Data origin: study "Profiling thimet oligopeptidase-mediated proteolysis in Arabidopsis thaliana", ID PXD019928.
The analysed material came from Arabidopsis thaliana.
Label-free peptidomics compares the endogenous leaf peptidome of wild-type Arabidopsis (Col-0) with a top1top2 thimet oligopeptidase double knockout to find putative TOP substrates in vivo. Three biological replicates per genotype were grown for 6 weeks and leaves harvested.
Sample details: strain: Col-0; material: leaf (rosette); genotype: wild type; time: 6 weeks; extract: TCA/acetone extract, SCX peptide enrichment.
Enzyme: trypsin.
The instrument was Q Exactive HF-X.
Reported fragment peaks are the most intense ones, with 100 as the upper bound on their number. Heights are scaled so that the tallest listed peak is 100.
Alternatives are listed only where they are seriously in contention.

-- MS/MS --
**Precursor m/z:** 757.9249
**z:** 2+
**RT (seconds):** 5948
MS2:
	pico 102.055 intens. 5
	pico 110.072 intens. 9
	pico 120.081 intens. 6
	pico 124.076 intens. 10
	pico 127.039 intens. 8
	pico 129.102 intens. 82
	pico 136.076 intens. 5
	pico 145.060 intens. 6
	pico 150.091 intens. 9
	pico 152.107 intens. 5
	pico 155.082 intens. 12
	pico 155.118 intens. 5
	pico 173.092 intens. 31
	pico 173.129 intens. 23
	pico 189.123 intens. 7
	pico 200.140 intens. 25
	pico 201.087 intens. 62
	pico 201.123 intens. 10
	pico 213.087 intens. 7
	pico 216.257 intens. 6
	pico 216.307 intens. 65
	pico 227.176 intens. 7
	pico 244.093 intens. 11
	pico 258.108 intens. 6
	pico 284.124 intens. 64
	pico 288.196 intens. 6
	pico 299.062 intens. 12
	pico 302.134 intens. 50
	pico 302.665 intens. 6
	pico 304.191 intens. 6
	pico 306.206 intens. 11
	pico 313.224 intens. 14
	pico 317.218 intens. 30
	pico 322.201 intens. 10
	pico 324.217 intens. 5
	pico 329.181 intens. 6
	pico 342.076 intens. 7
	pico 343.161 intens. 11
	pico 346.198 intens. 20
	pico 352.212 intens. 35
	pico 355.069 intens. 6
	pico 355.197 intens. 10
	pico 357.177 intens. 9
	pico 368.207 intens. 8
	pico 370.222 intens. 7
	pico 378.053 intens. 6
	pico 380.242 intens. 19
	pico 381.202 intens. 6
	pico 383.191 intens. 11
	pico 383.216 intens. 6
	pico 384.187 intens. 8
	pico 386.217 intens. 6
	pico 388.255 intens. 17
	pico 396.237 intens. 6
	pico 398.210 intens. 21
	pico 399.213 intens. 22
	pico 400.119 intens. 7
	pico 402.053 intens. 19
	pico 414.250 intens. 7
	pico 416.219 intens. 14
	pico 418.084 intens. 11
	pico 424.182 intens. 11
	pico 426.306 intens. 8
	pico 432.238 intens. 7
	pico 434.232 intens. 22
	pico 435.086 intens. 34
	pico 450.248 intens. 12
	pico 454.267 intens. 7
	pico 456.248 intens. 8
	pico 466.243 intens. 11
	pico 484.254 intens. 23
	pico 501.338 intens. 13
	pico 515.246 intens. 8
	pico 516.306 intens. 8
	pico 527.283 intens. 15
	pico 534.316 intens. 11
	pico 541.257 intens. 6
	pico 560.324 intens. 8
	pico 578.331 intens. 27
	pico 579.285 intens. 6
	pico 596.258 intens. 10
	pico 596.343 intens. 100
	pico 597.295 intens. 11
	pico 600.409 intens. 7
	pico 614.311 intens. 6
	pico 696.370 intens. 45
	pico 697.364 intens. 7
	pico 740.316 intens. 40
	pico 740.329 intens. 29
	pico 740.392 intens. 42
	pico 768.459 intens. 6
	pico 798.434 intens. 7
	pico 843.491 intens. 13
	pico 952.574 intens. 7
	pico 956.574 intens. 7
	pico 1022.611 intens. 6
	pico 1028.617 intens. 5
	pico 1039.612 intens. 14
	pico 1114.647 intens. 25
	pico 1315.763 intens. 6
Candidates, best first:
1. AETVSALNEVLAKLG (confidence 99%)
Molecular formula: C66H115N17O23; Theoretical neutral mass: 1513.8352 Da; Precursor mass error: +0.0 ppm; Share of listed intensity explained: 25%; Bond coverage: 10 of 14; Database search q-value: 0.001; Residues the ladder does not order: A1-E2, S5-A6, N8-E9, L14-G15
Peak assignments: 189.123 -> y2 | 317.218 -> y3 | 388.255 -> y4 | 501.338 -> y5 | 600.409 -> y6 | 843.491 -> y8 | 956.574 -> y9 | 1114.647 -> y11 | 201.087 -> b2 | 302.134 -> b3 | 284.124 -> b3-18 | 383.191 -> b4-18 | 541.257 -> b6-18 | 173.092 -> a2 | 313.224 -> int. LAK | 343.161 -> int. NEV | 357.177 -> int. LNE | 426.306 -> int. LAKL | 456.248 -> int. LNEV | 102.055 -> imm E